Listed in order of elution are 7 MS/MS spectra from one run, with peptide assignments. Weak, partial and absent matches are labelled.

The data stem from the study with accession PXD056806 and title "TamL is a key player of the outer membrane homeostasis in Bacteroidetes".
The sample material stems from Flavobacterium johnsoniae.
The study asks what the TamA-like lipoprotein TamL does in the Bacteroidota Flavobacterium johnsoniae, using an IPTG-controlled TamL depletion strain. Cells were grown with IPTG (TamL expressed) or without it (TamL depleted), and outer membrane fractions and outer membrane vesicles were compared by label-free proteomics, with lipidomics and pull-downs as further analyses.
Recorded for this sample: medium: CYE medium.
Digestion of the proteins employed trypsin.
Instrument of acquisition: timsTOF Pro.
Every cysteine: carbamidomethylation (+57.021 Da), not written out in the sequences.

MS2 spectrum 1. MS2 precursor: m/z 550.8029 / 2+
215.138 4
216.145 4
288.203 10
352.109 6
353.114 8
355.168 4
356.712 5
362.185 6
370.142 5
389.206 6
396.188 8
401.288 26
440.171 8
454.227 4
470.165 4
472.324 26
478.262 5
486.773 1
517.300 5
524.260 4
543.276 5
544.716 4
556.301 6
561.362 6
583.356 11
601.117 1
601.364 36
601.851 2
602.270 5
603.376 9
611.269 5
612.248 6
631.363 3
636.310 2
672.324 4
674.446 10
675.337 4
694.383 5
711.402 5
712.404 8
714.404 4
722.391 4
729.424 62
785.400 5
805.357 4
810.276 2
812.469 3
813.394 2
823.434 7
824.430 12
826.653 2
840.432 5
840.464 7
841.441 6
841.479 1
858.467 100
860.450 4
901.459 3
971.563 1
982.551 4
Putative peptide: EIEQEALLR
Confidence in the match: confident
Monoisotopic mass: 1099.5873 Da
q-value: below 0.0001
Fragment ions:
  215.138 a2
  288.203 y2
  401.288 y3
  472.324 y4
  583.356 y5-H2O
  601.364 y5
  611.269 b5-H2O
  612.248 b5-NH3
  712.404 y6-NH3
  729.424 y6
  785.400 a7
  813.394 b7
  840.464 y7-H2O
  841.441 y7-NH3
  858.467 y7

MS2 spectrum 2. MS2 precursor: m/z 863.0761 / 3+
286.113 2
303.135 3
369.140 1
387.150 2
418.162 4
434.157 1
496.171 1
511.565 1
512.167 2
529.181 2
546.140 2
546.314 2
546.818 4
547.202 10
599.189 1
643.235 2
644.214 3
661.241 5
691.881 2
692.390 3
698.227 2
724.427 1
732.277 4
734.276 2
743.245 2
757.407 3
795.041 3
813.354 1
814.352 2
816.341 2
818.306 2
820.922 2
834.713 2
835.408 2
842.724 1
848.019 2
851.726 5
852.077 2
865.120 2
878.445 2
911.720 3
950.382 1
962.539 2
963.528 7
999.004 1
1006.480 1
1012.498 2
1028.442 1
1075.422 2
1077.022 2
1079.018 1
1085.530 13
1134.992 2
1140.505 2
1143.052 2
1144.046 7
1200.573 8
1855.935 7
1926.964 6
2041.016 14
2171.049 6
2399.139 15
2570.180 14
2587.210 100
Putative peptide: STNDENATNQMYQKPNGTLLGYK
Confidence in the match: fairly confident
Monoisotopic mass: 2586.2020 Da
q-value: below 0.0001
Fragment ions:
  303.135 b3
  418.162 b4
  529.181 b5-H2O
  547.202 b5
  643.235 b6-H2O
  644.214 b6-NH3
  661.241 b6
  732.277 b7
  813.354 b14^2
  820.922 y14^2
  962.539 y9
  1012.498 y18-NH3^2
  1075.422 b10
  1077.022 y19-NH3^2
  1085.530 y19^2
  1143.052 y20^2
  1855.935 y16
  1926.964 y17
  2041.016 y18
  2399.139 y21
  2587.210 parent

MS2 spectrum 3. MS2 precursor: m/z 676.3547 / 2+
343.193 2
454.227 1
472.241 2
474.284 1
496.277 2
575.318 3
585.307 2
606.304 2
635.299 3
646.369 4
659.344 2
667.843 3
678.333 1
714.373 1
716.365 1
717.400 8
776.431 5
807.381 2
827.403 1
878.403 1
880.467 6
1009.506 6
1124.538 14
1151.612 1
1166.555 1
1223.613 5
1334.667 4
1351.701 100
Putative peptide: KVDEYATALWR
Confidence in the match: confident
Monoisotopic mass: 1350.6932 Da
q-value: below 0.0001
Fragment ions:
  343.193 b3
  454.227 b4-H2O
  472.241 b4
  474.284 y3
  635.299 b5
  646.369 y5
  667.843 parent-NH3^2
  717.400 y6
  807.381 b7
  880.467 y7
  1009.506 y8
  1124.538 y9
  1223.613 y10
  1351.701 parent

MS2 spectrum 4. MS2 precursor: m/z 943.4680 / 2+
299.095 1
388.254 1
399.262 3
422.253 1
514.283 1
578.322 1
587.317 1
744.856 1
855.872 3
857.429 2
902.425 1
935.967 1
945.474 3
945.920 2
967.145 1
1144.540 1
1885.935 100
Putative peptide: ATIINDSEGKDYGTVFR
Confidence in the match: tentative
Fragment ions:
  399.262 b4
  857.429 y7
  1144.540 b11
  1885.935 parent

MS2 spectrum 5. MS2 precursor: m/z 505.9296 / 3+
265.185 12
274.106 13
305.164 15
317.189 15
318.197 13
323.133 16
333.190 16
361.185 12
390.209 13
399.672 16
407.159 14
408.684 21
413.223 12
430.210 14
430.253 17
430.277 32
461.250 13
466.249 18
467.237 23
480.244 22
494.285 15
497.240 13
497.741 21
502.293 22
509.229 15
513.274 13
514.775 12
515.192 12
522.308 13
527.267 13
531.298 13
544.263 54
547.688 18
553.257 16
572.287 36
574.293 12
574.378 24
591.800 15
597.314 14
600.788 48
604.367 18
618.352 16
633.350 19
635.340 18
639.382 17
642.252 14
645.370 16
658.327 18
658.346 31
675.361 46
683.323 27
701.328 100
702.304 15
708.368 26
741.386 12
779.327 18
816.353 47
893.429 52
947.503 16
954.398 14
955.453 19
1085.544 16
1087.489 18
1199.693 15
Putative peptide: TTILGHSMGGMLAAR
Confidence in the match: fairly confident
Monoisotopic mass: 1514.7698 Da
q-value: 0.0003
Fragment ions:
  317.189 y3
  430.277 y4
  544.263 y11^2
  591.800 y12-H2O^2
  658.327 y7-NH3
  675.361 y7
  893.429 y9
  955.453 b10

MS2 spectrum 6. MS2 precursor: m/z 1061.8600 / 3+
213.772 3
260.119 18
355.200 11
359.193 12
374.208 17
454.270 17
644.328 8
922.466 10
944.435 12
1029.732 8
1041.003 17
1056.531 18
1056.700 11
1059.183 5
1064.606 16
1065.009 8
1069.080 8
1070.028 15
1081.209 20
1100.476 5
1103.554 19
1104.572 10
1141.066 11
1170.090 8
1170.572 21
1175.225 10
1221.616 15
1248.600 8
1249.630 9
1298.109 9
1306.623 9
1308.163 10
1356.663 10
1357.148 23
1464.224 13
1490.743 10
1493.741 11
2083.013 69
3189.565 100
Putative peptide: VTGTITDGTGSLPGANVQIKGSSTATSTDFDGK
Confidence in the match: tentative
Fragment ions:
  359.193 b4
  454.270 b5-H2O
  1041.003 y21^2
  1103.554 b12
  1141.066 y23^2
  1248.600 y26^2
  1356.663 y28^2
  1490.743 b31^2

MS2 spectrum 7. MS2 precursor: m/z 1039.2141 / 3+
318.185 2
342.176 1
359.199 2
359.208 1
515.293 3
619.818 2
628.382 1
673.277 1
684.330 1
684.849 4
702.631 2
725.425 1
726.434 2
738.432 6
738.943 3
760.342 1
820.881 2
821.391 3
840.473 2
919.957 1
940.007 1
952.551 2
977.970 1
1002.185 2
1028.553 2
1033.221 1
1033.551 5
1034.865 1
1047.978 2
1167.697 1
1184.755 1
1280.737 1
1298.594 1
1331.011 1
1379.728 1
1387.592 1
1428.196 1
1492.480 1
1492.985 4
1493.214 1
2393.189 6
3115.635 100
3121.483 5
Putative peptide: IVRHEDMPFLEDGTPVDIVLNPLGVPSR
Confidence in the match: fairly confident
Monoisotopic mass: 3114.6172 Da
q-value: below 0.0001
Fragment ions:
  318.185 b5^2
  342.176 y3-NH3
  359.208 y3
  515.293 y5
  619.818 b10^2
  628.382 y6
  684.330 b11^2
  725.425 y7
  738.432 y14^2
  820.881 b14^2
  952.551 y9
  1033.221 parent-H2O^3
  1033.551 parent-NH3^3